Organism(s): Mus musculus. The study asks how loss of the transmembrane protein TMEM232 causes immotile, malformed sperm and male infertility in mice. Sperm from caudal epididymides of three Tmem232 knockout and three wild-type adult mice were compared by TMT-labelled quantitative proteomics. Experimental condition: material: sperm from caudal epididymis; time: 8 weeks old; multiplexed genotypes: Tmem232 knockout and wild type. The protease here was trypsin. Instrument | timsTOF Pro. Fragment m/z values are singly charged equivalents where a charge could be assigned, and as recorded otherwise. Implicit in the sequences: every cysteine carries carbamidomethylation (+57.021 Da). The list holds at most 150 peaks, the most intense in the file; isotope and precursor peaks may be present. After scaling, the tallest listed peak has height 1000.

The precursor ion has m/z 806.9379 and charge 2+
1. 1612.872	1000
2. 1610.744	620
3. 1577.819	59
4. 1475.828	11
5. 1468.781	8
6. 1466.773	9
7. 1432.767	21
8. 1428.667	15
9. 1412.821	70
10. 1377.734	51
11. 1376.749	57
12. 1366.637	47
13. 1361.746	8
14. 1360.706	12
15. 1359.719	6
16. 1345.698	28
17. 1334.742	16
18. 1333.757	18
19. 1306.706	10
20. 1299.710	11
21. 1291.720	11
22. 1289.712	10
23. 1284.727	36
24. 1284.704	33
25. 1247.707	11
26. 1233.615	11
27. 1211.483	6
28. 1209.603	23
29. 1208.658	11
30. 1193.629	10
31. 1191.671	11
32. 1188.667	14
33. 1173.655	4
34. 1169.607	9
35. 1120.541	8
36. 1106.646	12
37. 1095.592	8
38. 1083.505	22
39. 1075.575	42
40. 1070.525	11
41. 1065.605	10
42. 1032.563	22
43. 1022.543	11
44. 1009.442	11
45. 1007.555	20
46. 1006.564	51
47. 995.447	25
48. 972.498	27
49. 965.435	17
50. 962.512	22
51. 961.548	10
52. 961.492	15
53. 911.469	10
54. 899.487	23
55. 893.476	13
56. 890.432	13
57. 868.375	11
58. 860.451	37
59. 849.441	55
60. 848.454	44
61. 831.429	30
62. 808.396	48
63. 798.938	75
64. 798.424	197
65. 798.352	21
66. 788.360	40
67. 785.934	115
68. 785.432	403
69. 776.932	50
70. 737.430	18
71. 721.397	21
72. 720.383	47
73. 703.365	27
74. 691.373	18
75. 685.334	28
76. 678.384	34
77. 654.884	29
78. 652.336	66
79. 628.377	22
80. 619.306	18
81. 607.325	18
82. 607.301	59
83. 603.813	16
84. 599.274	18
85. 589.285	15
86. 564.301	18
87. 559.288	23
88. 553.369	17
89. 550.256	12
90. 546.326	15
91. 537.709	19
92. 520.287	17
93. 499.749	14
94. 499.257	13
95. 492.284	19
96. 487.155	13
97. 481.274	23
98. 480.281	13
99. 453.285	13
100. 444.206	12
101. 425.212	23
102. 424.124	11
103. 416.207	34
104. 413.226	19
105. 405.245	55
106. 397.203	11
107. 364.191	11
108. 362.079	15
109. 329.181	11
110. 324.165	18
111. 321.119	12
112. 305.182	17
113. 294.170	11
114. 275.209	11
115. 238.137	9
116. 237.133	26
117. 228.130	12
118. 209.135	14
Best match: HVSTLNIQLSDSKK(carb), fair; HVSTLNIQLSDSK(carb)K, speculative
Measured neutral mass: 1611.861 Da
Peak identities (top candidate): 209.135 a2, 237.133 b2, 238.137 b2 iso1, 324.165 b3, 405.245 y3, 416.207 y7-NH3²⁺, 425.212 b4, 481.274 y8²⁺, 520.287 b5-H2O, 589.285 y5-H2O, 607.301 y5, 652.336 b6, 703.365 y6-NH3, 720.383 y6, 798.424 p-NH3²⁺, 831.429 y7-NH3, 848.454 y7, 893.476 b8, 1006.564 b9, 1075.575 y9, 1188.667 y10, 1289.712 y11, 1359.719 y12-NH3, 1376.749 y12, 1475.828 y13